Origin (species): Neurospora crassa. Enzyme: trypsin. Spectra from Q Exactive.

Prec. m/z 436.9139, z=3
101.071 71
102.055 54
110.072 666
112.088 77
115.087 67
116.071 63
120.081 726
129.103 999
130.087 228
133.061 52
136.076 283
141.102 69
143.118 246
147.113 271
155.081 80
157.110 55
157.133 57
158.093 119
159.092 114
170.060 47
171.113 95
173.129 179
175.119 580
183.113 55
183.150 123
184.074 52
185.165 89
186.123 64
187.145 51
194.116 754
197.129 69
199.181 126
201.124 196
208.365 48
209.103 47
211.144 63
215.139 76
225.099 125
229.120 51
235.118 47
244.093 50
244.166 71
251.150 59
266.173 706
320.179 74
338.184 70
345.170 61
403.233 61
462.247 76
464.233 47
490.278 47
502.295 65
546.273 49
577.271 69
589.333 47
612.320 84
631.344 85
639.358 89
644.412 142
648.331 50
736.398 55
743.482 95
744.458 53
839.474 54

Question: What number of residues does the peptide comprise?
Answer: It has 11 residues.

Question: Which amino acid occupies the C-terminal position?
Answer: Arginine, i.e. R.

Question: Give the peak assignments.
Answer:
mz,ion
110.07,immonium H
175.12,y1+
199.18,a2+
158.09,y1-NH3+
639.36,y5+
112.09,immonium R-NH3
320.18,y5++
101.07,immonium Q
502.30,y4+
403.23,y3+
157.11,y1-H2O+
102.06,immonium E
839.47,y7+

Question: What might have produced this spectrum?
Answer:
#1 LLDQSLHVVER - 0.99

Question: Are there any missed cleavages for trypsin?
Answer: There are none.